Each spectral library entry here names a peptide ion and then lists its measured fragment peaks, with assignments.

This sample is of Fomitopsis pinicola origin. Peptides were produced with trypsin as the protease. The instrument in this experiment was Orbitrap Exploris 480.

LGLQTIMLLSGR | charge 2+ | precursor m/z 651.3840
129.10:7
147.11:6
154.60:5
160.57:6
167.06:8
173.13:8
201.12:6
202.36:5
225.04:11
226.56:100
239.10:20
285.01:9
299.06:7
341.02:16
355.07:16
359.03:49
429.09:10
432.26:8 y4
545.34:8 y5
676.38:10 y6
789.46:7 y7
890.51:10 y8
891.52:10
1018.58:8 y9
1188.68:7 y11
1269.62:6
ID confidence: near certain